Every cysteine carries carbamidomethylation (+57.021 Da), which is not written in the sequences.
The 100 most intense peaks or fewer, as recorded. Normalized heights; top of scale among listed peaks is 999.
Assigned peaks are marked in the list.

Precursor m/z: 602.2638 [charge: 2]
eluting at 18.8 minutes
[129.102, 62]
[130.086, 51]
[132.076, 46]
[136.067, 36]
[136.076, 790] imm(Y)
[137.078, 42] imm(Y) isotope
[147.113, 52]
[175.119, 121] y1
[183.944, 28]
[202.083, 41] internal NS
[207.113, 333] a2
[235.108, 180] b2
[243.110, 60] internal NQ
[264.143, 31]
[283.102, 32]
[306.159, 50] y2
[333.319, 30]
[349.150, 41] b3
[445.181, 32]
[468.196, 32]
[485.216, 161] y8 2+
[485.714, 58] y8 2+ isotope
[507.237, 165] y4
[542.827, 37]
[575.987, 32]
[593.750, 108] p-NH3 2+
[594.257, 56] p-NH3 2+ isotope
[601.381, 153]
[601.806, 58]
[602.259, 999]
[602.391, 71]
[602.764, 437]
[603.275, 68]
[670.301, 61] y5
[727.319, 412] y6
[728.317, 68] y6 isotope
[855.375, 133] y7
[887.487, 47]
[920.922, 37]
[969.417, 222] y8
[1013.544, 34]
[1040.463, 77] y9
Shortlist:
1. YANQGYNSMR: 0.99
Elemental formula: C50H74N16O17S
Calculated monoisotopic mass: 1202.5139 Da
Error: -0.7 ppm
Backbone bonds with an ion: 8 of 9
Taxon: Dictyostelium discoideum
Measured neutral mass: 1202.513 Da
Stretches of unproven order: N7-S8

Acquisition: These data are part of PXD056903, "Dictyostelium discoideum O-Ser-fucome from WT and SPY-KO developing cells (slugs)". Biological source: Dictyostelium discoideum. Protease used: trypsin. Instrument: Q Exactive Plus; fragmentation: HCD.